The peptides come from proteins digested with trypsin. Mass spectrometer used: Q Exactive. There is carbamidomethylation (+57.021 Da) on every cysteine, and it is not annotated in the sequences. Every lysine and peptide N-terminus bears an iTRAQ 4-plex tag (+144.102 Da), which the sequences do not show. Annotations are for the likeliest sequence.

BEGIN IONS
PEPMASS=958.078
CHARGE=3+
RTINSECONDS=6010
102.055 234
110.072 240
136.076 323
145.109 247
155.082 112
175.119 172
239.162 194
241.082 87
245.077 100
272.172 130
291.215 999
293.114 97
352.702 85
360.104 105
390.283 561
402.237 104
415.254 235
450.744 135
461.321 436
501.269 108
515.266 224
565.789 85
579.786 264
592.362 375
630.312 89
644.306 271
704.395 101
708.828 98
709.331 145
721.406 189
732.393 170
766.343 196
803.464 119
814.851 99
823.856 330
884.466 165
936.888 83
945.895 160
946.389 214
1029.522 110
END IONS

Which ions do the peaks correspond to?
y1+ = 291.215, y2+ = 390.283, y3+ = 461.321, y4+ = 592.362, y5+ = 721.406, y6+ = 884.466, b2+ = 415.254, b5+ = 732.393, b7-H3PO4++ = 450.744, b8-H3PO4+ = 1029.522, b8-H3PO4++ = 515.266, b9-H3PO4++ = 579.786, b10-H3PO4++ = 644.306, b11-H3PO4++ = 708.828, b12-H3PO4++ = 766.343, b13-H3PO4++ = 823.856, b15-H3PO4++ = 945.895, a5+ = 704.395, int PG = 155.082, int ED = 245.077, int YE = 293.114, int EDD = 360.104, imm E = 102.055, imm Y = 136.076, intact tag = 145.109, b11-H3PO4++ iso1 = 709.331, b15-H3PO4++ iso1 = 946.389

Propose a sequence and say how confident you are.
NRPGYVS[Phospho]EEEEDDEDYEMAVK - 99%

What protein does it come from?
E3 SUMO-protein ligase RanBP2 (Ranbp2, Q9ERU9), residues 2499 to 2519.

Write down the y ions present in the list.
y1, y2, y3, y4, y5 and y6.